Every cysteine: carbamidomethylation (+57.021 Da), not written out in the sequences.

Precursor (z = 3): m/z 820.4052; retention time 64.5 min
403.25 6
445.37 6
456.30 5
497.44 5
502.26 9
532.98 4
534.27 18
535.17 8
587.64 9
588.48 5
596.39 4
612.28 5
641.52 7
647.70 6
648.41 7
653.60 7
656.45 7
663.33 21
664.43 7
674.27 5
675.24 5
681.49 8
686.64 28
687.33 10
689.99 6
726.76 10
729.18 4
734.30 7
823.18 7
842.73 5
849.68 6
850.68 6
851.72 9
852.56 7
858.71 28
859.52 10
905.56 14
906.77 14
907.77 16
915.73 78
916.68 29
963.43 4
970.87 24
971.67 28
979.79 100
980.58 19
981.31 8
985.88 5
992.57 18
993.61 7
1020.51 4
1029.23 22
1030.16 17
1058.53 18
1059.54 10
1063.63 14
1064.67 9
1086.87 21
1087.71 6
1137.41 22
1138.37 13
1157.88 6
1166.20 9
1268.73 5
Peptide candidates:
  GETDVQNASRPIQASEIEACRK, probability 0.99
Theoretical neutral mass: 2458.1870 Da
Intensity explained: 58%
Bond coverage: 15 of 21
Observed mass: 2458.194 Da
Order taken from the database: G1-E2, S9-R10, P11-I12, A19-K22
Peak assignments:
403.25 6 b4
445.37 6 y3-H2O
456.30 5 unassigned
497.44 5 unassigned
502.26 9 b5
532.98 4 unassigned
534.27 18 y4
535.17 8 y4 isotope
587.64 9 unassigned
588.48 5 unassigned
596.39 4 y10++
612.28 5 b6-H2O
641.52 7 unassigned
647.70 6 unassigned
648.41 7 unassigned
653.60 7 unassigned
656.45 7 unassigned
663.33 21 y5
664.43 7 y5 isotope
674.27 5 unassigned
675.24 5 unassigned
681.49 8 unassigned
686.64 28 y18+++
687.33 10 unassigned
689.99 6 unassigned
726.76 10 unassigned
729.18 4 unassigned
734.30 7 unassigned
823.18 7 y14++
842.73 5 b16++
849.68 6 unassigned
850.68 6 unassigned
851.72 9 unassigned
852.56 7 unassigned
858.71 28 y15++
859.52 10 unassigned
905.56 14 y7
906.77 14 unassigned
907.77 16 unassigned
915.73 78 y16++
916.68 29 unassigned
963.43 4 b18++
970.87 24 unassigned
971.67 28 unassigned
979.79 100 y17++
980.58 19 unassigned
981.31 8 unassigned
985.88 5 unassigned
992.57 18 y8
993.61 7 y8 isotope
1020.51 4 unassigned
1029.23 22 y18++
1030.16 17 unassigned
1058.53 18 b10
1059.54 10 b10 isotope
1063.63 14 y9
1064.67 9 y9 isotope
1086.87 21 y19++
1087.71 6 unassigned
1137.41 22 y20++
1138.37 13 unassigned
1157.88 6 unassigned
1166.20 9 unassigned
1268.73 5 b12

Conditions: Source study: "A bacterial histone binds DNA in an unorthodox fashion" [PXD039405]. Digestion enzyme: trypsin. Peptide fragmentation: CID. Expect fragment mass errors of up to 0.5 m/z.